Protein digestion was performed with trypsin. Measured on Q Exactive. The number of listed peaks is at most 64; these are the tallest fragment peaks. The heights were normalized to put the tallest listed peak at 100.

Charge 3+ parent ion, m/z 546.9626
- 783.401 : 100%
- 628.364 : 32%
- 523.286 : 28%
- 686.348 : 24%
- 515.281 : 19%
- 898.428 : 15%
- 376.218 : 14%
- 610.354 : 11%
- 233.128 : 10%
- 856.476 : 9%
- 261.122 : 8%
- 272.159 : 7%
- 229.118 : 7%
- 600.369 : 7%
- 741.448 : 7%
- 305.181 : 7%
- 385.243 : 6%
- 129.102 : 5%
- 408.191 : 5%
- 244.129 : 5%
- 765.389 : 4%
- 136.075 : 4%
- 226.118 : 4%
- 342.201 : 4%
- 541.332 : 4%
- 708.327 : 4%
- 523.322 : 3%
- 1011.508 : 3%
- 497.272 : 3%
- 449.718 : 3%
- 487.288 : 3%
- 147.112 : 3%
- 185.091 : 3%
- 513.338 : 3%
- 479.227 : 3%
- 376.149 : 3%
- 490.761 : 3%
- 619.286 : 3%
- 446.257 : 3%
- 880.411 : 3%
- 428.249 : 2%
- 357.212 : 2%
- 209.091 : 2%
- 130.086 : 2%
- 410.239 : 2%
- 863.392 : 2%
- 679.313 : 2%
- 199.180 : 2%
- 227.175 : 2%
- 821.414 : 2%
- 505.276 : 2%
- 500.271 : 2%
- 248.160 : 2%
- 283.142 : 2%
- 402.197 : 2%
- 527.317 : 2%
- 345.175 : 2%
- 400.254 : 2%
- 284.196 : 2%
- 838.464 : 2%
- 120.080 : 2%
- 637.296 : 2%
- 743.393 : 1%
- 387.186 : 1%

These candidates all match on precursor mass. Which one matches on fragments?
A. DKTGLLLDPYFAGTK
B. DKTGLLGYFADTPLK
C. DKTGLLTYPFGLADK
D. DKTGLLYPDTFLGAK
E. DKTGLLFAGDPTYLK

Selected: A, DKTGLLLDPYFAGTK.

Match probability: 0.99
Interpreted peaks: 120.080 immonium F; 129.102 y_1-H2O; 130.086 y_1-NH3; 136.075 immonium Y; 147.112 y_1; 199.180 internal-LL-CO; 226.118 b_2-H2O; 227.175 internal-LL; 229.118 internal-LD; 233.128 internal-PY-CO; 244.129 b_2; 248.160 y_2; 261.122 internal-PY; 272.159 internal-TGL; 284.196 internal-GLL; 305.181 y_3; 342.201 internal-LLD; 345.175 b_3; 376.149 internal-DPY; 376.218 y_4; 385.243 internal-TGLL; 400.254 internal-KTGL; 402.197 b_4; 408.191 internal-PYF; 449.718 y_8(2+); 479.227 internal-PYFA; 487.288 a_5; 497.272 b_5-H2O; 505.276 y_5-H2O; 515.281 b_5; 523.286 y_5; 600.369 a_6; 610.354 b_6-H2O; 628.364 b_6; 637.296 internal-PYFAGT; 686.348 y_6; 741.448 b_7; 765.389 y_7-H2O; 783.401 y_7; 838.464 b_8-H2O; 856.476 b_8; 880.411 y_8-H2O; 898.428 y_8; 1011.508 y_9